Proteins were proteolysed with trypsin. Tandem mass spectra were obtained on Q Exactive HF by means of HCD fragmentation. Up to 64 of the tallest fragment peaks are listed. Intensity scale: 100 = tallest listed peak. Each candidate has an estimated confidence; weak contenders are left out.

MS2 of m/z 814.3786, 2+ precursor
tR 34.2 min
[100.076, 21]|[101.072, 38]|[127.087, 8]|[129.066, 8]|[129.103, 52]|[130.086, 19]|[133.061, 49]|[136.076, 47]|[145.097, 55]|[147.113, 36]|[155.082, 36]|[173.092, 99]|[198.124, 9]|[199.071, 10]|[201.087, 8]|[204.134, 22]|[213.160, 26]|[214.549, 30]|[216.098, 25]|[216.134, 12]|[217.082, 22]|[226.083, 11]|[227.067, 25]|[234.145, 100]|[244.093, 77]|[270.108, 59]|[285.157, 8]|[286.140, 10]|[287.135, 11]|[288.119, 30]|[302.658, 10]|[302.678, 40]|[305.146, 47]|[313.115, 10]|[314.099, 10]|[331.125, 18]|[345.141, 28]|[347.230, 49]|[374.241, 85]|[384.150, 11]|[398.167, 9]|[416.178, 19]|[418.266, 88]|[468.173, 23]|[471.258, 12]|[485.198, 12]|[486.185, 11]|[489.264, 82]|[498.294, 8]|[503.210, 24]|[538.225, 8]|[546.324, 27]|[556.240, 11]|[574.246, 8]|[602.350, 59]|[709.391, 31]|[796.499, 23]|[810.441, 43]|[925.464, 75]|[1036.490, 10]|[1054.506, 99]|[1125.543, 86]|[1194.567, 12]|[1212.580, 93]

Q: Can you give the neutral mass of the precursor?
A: 1626.743 Da, obtained as 2 × (m/z − 1.00728).

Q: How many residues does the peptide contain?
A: Residues: 15.

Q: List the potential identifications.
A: ATDQSAEDTYQALSK
Assignment confidence: confident

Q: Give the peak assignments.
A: [(234.145, "y2+"), (1054.506, "y9+"), (173.092, "b2+"), (1212.580, "y11+"), (418.266, "y4+"), (1125.543, "y10+"), (244.093, "int. DQ"), (925.464, "y8+"), (270.108, "b3-H2O+"), (145.097, "a2+"), (129.103, "y1-H2O+"), (347.230, "y3+"), (136.076, "immonium Y"), (810.441, "y7+"), (101.072, "immonium Q"), (147.113, "y1+"), (155.082, "b2-H2O+"), (709.391, "y6+"), (288.119, "b3+"), (345.141, "int. TDQ"), (546.324, "y5+"), (216.098, "int. QS"), (503.210, "b5+"), (217.082, "int. TD"), (130.086, "y1-NH3+"), (416.178, "b4+"), (331.125, "int. DQS"), (485.198, "b5-H2O+"), (216.134, "y2-H2O+"), (1194.567, "y11-H2O+"), (486.185, "b5-NH3+"), (556.240, "b6-H2O+"), (287.135, "int. QSA"), (199.071, "int. TD-H2O"), (1036.490, "y9-H2O+"), (313.115, "int. DQS-H2O"), (398.167, "b4-H2O+"), (201.087, "int. AE"), (574.246, "b6+")]

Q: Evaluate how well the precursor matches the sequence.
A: Calculated m/z: 814.3759; error: +3.3 ppm.

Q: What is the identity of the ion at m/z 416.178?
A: The signal at m/z 416.178 is annotated b4+: the first 4 residues (ATDQ), charge 1+.

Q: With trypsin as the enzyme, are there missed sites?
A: Zero missed sites.

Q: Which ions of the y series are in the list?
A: y1, y2, y3, y4, y5, y6, y7, y8, y9, y10 and y11.